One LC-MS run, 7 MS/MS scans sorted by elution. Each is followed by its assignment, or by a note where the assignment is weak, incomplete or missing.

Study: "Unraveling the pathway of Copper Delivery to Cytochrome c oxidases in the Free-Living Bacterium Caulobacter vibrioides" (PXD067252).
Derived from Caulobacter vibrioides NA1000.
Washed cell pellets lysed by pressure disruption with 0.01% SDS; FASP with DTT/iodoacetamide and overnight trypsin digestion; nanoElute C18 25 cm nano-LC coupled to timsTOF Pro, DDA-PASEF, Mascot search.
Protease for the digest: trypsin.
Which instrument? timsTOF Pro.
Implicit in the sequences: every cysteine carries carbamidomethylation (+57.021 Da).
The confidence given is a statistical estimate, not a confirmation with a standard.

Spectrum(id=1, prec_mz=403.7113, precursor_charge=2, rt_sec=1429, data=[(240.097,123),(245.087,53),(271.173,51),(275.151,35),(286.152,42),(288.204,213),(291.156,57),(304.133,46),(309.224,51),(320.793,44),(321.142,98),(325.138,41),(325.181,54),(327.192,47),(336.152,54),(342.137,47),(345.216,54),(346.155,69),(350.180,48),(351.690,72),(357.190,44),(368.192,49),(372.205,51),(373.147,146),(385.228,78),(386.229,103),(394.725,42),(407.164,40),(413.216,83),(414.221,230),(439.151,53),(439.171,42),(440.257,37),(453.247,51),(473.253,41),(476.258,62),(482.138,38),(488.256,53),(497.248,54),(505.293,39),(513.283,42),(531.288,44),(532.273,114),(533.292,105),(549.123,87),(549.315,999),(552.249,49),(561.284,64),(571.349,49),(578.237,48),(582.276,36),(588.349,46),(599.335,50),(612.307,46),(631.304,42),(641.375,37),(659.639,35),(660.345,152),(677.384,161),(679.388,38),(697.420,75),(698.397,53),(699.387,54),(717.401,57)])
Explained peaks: no ion series assigned
Candidate: not identified

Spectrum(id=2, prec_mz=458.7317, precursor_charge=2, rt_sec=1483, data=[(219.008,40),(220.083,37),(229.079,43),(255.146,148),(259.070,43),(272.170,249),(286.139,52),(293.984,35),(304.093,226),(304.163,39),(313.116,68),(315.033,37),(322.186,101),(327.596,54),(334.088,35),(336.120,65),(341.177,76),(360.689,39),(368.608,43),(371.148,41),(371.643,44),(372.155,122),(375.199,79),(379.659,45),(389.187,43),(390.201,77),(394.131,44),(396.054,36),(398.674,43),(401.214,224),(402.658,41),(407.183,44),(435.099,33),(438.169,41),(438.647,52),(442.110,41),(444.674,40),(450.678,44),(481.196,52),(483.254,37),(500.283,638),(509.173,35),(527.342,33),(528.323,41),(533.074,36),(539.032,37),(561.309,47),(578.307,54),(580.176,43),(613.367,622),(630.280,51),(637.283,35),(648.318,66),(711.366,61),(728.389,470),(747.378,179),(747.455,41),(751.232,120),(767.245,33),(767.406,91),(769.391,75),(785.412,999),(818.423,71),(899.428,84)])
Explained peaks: no ion series assigned
Candidate: unassigned

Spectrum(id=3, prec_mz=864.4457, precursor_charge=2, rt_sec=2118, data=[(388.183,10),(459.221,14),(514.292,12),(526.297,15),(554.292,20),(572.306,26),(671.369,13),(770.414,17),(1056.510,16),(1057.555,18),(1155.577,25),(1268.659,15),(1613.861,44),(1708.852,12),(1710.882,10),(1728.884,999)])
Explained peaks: no ion series assigned
Candidate: unknown
Some peaks fit a peptide that may have been co-isolated: TASGAALVDGNPFPNAPK, charge 2, m/z 863.94; its peaks: b5 388.183, b6 459.221, y5 526.297, b7 572.306, b8 671.369, y7 770.414, y10 1056.510, y11 1155.577, y12 1268.659

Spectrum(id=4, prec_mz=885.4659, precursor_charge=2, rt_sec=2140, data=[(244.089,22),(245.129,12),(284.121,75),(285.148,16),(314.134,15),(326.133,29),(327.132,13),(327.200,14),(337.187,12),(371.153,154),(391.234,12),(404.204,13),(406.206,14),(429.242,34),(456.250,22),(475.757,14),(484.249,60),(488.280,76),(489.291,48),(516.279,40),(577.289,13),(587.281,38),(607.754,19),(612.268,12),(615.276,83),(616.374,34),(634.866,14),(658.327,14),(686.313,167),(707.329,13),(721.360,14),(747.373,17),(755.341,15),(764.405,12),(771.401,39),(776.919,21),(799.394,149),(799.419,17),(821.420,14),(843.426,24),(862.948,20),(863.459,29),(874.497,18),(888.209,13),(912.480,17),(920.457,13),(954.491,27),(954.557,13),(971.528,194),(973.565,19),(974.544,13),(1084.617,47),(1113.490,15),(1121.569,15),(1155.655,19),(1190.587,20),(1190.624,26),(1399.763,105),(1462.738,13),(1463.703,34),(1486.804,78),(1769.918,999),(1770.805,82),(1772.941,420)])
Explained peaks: no ion series assigned
Candidate: unassigned

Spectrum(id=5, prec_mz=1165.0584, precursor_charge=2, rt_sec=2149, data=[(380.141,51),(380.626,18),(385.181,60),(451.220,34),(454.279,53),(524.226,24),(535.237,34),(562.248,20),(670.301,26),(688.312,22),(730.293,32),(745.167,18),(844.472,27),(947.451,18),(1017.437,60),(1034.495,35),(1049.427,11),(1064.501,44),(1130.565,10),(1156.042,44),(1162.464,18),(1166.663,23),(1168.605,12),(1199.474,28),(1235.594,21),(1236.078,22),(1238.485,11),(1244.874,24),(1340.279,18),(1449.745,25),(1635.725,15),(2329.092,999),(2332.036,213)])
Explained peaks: no ion series assigned
Candidate: no peptide assigned

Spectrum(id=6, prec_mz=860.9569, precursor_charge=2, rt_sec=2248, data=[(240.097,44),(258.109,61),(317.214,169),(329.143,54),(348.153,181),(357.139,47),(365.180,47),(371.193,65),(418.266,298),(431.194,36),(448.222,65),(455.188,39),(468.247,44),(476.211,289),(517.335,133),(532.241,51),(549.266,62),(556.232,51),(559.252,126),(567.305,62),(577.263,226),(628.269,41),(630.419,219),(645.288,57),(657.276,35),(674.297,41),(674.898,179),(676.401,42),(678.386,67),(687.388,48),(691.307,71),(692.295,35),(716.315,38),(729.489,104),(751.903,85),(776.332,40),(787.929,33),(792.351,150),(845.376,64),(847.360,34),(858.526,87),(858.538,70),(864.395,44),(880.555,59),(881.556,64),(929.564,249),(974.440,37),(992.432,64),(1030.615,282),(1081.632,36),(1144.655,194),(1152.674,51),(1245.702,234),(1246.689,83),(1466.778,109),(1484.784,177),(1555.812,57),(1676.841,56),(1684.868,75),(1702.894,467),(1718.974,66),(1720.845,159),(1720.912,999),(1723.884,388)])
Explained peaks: no ion series assigned
Candidate: none found

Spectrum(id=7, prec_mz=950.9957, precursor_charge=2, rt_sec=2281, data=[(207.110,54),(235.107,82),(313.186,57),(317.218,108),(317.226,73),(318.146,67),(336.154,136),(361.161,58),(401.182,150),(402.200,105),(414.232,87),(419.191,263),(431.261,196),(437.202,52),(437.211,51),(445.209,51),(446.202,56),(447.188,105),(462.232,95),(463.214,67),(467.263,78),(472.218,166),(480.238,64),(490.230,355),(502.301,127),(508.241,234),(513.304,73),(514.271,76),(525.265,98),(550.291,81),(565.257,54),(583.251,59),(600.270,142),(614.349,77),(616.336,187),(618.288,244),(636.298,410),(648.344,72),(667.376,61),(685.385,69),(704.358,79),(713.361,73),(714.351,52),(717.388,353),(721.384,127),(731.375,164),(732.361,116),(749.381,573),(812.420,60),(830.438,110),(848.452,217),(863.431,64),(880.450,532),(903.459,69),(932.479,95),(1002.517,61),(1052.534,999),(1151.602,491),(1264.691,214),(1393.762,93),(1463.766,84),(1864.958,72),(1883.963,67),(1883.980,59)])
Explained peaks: no ion series assigned
Candidate: unassigned
Some peaks fit a peptide that may have been co-isolated: AYTTAQLVTAYTNANLGK, charge 2, m/z 950.49; its peaks: b2 235.107, y3 317.218, b3 336.154, y4 431.261, b4 437.202, y5 502.301, b5 508.241, b6 636.298, y7 717.388, b7 749.381, b8 848.452, y8 880.450, y10 1052.534, y11 1151.602, y12 1264.691